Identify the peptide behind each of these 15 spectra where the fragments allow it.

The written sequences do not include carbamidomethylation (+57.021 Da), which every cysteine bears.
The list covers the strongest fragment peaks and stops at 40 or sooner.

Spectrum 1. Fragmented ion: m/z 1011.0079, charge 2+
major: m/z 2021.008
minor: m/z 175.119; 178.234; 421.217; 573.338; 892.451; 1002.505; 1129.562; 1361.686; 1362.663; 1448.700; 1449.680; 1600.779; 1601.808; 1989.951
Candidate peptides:
#1 YTRPAAPSLGDFGDVLGER: 90%
Modifications: none; Elemental formula: C89H137N25O29; Precursor error: -0.1 ppm
Fragment annotation: y(1) at 175.12, y(5) at 573.34, y(8) at 892.45, y(13) at 1361.69, y(16) at 1600.78, b(3) at 421.22, b(11) at 1129.56, b(14) at 1448.70, prec-NH3++ at 1002.51, prec at 2021.01

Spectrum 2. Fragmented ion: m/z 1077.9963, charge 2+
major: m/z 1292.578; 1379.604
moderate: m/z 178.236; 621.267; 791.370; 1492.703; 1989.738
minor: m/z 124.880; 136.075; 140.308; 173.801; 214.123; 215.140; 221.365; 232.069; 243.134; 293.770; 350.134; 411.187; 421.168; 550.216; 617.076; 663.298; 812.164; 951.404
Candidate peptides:
#1 EIADYAISPMICGICAGDAK: 90%
Modifications: only the fixed ones; Elemental formula: C91H147N23O31S3; Precursor error: -0.7 ppm
Fragment annotation: y(6) at 621.27, y(8) at 791.37, y(9) at 951.40, y(12) at 1292.58, y(13) at 1379.60, y(14) at 1492.70, b(2) at 243.13, b(6) at 663.30, b(4)-H2O at 411.19, a(2) at 215.14, internal-ADY at 350.13, imm Y at 136.08

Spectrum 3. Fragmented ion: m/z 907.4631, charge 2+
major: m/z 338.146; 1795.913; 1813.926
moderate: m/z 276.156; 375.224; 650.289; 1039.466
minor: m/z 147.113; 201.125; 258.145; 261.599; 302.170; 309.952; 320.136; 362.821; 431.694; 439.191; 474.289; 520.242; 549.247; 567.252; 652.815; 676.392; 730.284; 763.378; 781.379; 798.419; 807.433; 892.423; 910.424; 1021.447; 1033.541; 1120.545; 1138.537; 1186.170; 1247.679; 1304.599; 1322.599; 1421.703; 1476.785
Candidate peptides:
#1 EAHTQTIEEVTTVVEK: 99%
Modifications: none; Elemental formula: C77H128N20O30; Precursor error: +0.6 ppm
Fragment annotation: y(1) at 147.11, y(2) at 276.16, y(3) at 375.22, y(4) at 474.29, y(6) at 676.39, y(9) at 1033.54, y(11) at 1247.68, y(13) at 1476.79, y(14)++ at 807.43, b(3) at 338.15, b(4) at 439.19, b(5) at 567.25, b(7) at 781.38, b(8) at 910.42, b(9) at 1039.47, b(9)++ at 520.24, b(10) at 1138.54, y(2)-H2O at 258.15, y(14)-H2O++ at 798.42, b(3)-H2O at 320.14, b(5)-H2O at 549.25, b(6)-H2O at 650.29, b(7)-H2O at 763.38, b(8)-H2O at 892.42, b(9)-H2O at 1021.45, b(10)-H2O at 1120.55, b(12)-H2O at 1322.60, b(13)-H2O at 1421.70, prec at 1813.93, internal-VT at 201.13, internal-VTT at 302.17

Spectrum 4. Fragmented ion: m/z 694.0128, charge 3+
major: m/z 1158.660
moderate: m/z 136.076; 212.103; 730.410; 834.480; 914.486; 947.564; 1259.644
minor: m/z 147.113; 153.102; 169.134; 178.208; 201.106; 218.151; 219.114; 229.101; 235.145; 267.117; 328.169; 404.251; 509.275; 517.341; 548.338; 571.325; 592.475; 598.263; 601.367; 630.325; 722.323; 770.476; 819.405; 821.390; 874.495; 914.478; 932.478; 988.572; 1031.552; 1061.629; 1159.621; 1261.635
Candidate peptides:
#1 YMSSGPVVPMVW(+15.99)EGLNAVK: 80%
#2 YMSSGPVVPM(+15.99)VWEGLNAVK: 10%
Fragment annotation, taking the likeliest candidate: y(1) at 147.11, y(6) at 601.37, y(7) at 730.41, y(8) at 932.48, y(9) at 1031.55, y(11) at 1259.64, y(11)++ at 630.33, b(7) at 722.32, b(8) at 821.39, y(8)-H2O at 914.48, a(2) at 267.12, internal-VPM at 328.17, imm Y at 136.08

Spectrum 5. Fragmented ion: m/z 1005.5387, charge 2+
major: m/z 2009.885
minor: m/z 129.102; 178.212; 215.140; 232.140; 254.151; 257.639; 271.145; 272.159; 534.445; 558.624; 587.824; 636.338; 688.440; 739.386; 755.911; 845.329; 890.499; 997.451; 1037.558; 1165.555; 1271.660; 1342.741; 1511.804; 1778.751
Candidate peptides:
#1 ITGLDPAAPHFSDTVTLVR: 90%
Modifications: none; Elemental formula: C90H144N24O28; Precursor error: +2.3 ppm
Fragment annotation: y(6) at 688.44, y(8) at 890.50, y(9) at 1037.56, y(10)++ at 587.82, y(11) at 1271.66, y(11)++ at 636.34, y(14)++ at 755.91, b(2) at 215.14, b(3) at 272.16, b(8) at 739.39, b(3)-H2O at 254.15

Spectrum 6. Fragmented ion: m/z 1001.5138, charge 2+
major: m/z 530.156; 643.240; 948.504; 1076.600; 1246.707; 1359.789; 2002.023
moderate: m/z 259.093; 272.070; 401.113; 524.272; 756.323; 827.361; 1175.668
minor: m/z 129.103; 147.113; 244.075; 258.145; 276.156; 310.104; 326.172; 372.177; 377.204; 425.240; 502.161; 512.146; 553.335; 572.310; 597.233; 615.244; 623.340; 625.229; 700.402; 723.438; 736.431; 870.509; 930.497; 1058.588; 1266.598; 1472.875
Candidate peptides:
#1 (-17.03)-QCEEIIAVKPDIVFTEK: 99%
Modifications: cyclisation to pyroglutamate on the N-terminus; Elemental formula: C90H144N20O29S; Precursor error: +0.1 ppm
Fragment annotation: y(1) at 147.11, y(2) at 276.16, y(3) at 377.20, y(4) at 524.27, y(5) at 623.34, y(6) at 736.43, y(8) at 948.50, y(9) at 1076.60, y(10) at 1175.67, y(11) at 1246.71, y(12) at 1359.79, y(13) at 1472.88, b(2) at 272.07, b(3) at 401.11, b(4) at 530.16, b(5) at 643.24, b(6) at 756.32, b(7) at 827.36, b(11) at 1266.60, y(1)-H2O at 129.10, y(2)-H2O at 258.15, y(8)-H2O at 930.50, y(9)-H2O at 1058.59, b(4)-H2O at 512.15, b(5)-H2O at 625.23, a(2) at 244.08, a(4) at 502.16, a(5) at 615.24, prec at 2002.02, internal-EE at 259.09, internal-PDI at 326.17, internal-EEI at 372.18, internal-PDIV at 425.24, internal-PDIVF at 572.31

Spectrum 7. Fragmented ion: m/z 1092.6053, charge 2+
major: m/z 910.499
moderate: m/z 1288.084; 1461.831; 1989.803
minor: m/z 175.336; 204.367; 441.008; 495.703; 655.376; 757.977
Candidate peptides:
#1 GEVGLPGLPGQVGLPGTPGTVGPK: 60%
Fragment annotation: y(7) at 655.38, y(10) at 910.50, y(16) at 1461.83

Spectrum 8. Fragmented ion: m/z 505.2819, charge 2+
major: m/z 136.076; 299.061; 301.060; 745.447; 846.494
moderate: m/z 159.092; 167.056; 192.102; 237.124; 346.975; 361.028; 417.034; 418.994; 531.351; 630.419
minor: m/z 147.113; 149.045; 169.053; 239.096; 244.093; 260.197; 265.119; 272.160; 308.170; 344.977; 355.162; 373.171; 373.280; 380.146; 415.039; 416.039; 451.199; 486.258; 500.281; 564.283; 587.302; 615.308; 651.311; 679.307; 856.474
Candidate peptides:
#1 YTDVSALLK: 99%
Modifications: none; Elemental formula: C46H76N10O15; Precursor error: +0.1 ppm
Fragment annotation: y(1) at 147.11, y(2) at 260.20, y(3) at 373.28, y(5) at 531.35, y(6) at 630.42, y(7) at 745.45, y(8) at 846.49, b(2) at 265.12, b(3) at 380.15, a(2) at 237.12, internal-SAL at 272.16, internal-DVSA at 373.17, imm Y at 136.08

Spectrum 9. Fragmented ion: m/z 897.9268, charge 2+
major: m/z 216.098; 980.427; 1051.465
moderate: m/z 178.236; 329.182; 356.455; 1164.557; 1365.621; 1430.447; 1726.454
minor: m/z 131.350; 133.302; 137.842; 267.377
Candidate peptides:
#1 TNLTNSLAGNESGSQSSK: 90%
Modifications: none; Elemental formula: C70H119N23O32; Precursor error: -0.1 ppm
Fragment annotation: y(10) at 980.43, y(11) at 1051.47, y(12) at 1164.56, y(14) at 1365.62, b(2) at 216.10, b(3) at 329.18

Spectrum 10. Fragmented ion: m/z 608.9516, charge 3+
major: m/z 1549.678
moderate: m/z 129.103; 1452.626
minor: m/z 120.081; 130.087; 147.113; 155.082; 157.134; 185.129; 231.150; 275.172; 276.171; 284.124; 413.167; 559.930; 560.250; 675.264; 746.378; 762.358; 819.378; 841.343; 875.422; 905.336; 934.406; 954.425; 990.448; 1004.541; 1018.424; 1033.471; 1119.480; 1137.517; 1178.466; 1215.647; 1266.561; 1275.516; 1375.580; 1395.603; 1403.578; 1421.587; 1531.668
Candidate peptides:
#1 FKPGEEFDEERADGAK: 99%
Modifications: none; Elemental formula: C79H117N21O29; Precursor error: +0.2 ppm
Fragment annotation: y(1) at 147.11, y(3) at 275.17, y(7) at 746.38, y(8) at 875.42, y(9) at 990.45, y(10) at 1137.52, y(11) at 1266.56, y(12) at 1395.60, y(13) at 1452.63, y(14) at 1549.68, y(15)+++ at 559.93, b(2) at 276.17, y(1)-H2O at 129.10, y(1)-NH3 at 130.09, y(14)-H2O at 1531.67, internal-PG at 155.08, internal-PGE at 284.12, internal-PGEE at 413.17, internal-PGEEFD at 675.26, imm F at 120.08

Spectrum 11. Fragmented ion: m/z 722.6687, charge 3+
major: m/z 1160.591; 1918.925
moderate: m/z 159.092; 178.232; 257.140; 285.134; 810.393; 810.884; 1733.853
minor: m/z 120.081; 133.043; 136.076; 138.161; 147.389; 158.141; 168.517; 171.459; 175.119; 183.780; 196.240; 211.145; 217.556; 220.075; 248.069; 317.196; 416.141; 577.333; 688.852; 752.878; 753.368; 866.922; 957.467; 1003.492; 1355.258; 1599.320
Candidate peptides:
#1 CSWLDEVRYPELGEDAAR: 90%
Modifications: only the fixed ones; Elemental formula: C93H140N26O32S; Precursor error: -0.2 ppm
Fragment annotation: y(1) at 175.12, y(3) at 317.20, y(9) at 957.47, y(13)++ at 752.88, y(14)++ at 810.39, y(15)++ at 866.92, y(16) at 1918.93, y(17)++ at 1003.49, b(2) at 248.07, b(3)-H2O at 416.14, a(1) at 133.04, a(2) at 220.08, imm Y at 136.08, imm W at 159.09

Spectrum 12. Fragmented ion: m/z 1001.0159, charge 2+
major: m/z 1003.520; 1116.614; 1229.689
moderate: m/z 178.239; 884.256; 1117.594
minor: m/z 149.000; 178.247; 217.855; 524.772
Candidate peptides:
#1 SNELDNVLLAQSESIVNR: 60%
Fragment annotation: y(9) at 1003.52, y(10) at 1116.61, y(11) at 1229.69

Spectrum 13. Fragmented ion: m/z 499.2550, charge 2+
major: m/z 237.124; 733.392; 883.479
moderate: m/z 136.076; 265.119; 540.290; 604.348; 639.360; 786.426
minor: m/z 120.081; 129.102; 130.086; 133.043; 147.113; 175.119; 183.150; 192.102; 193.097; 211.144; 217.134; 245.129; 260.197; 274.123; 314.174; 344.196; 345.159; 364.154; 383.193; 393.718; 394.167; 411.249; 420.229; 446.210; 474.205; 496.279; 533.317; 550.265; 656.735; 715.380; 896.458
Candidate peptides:
#1 TYEALCIK: 99%
Modifications: only the fixed ones; Elemental formula: C44H72N10O14S; Precursor error: +0.4 ppm
Fragment annotation: y(1) at 147.11, y(2) at 260.20, y(3) at 420.23, y(4) at 533.32, y(5) at 604.35, y(6) at 733.39, y(7) at 896.46, b(2) at 265.12, b(3) at 394.17, y(1)-H2O at 129.10, y(1)-NH3 at 130.09, y(6)-H2O at 715.38, a(2) at 237.12, internal-LC at 274.12, internal-EAL at 314.17, internal-ALC at 345.16, internal-EALC at 474.21, imm C(cam) at 133.04, imm Y at 136.08

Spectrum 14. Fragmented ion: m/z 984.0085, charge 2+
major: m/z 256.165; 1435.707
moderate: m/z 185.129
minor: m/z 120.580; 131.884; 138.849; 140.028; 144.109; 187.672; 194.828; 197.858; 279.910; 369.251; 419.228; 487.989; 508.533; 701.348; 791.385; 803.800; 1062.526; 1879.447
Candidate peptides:
#1 LAALYPEFSAISNADVTGK: 90%
Modifications: none; Elemental formula: C89H139N21O29; Precursor error: -1.2 ppm
Fragment annotation: y(8) at 791.39, y(11) at 1062.53, y(14) at 1435.71, b(2) at 185.13, b(3) at 256.17, b(4) at 369.25, internal-AALY at 419.23

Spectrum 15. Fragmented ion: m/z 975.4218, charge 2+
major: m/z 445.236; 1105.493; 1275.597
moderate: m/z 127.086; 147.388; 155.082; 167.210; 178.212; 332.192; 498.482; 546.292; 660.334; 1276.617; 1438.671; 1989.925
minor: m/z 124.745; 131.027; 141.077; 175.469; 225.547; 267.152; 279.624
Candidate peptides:
#1 YSNM(+15.99)YGIGDCINTPNSK: 90%
Modifications: oxidation on M4; Elemental formula: C81H124N22O30S2; Precursor error: -0.2 ppm
Fragment annotation: y(4) at 445.24, y(5) at 546.29, y(6) at 660.33, y(10) at 1105.49, y(12) at 1275.60, y(13) at 1438.67

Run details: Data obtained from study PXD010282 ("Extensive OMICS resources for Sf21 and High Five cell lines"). Species in the dataset: Spodoptera frugiperda and Trichoplusia ni. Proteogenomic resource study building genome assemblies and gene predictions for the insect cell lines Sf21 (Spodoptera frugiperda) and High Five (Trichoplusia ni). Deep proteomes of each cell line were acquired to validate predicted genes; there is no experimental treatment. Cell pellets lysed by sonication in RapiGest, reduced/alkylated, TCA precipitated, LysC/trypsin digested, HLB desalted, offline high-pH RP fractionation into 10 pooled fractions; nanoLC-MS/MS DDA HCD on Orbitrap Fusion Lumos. Protein cleavage by trypsin. Peaks come from MaxQuant's processed lists, in which most multiply charged fragments are given as 1+.